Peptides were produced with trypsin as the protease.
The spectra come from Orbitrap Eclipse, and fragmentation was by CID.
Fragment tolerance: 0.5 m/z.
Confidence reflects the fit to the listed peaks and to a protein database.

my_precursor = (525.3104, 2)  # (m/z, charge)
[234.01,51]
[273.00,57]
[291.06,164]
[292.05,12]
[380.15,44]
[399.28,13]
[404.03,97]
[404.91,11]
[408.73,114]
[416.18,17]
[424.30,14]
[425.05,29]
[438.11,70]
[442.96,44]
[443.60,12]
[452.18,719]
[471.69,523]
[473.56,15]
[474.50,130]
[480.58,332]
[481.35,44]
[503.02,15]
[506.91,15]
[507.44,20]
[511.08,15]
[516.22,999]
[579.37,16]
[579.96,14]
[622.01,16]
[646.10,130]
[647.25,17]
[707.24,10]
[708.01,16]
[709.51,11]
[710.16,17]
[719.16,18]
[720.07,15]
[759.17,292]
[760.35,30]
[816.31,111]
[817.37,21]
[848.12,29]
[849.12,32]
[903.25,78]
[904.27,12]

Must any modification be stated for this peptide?
Yes. To report: a TMTpro tag on the N-terminus.

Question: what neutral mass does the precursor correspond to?
The calculation (m/z − 1.00728) × 2 returns 1048.606 Da.

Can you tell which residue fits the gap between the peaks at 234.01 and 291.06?
The separation is 57.05, consistent with glycine (G) at residue mass 57.02.

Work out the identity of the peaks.
234.01 [y3], 291.06 [y4], 759.17 [b4], 816.31 [b5], 903.25 [b6], 273.00 [y4-H2O], 404.03 [y5 or b1], 646.10 [y7 or b3], 516.22 [p-H2O^2], 760.35 [b4 13C], 817.37 [b5 13C], 904.27 [b6 13C]

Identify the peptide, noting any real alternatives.
(+304.21)-VEILGSGA
Confidence in the match: 99%
Not ruled out: nothing close

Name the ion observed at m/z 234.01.
m/z 234.01 represents y3, namely the last 3 residues (SGA), charge 1+.

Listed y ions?
y3 and y4.

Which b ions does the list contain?
b4, b5 and b6.

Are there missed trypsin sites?
None were missed.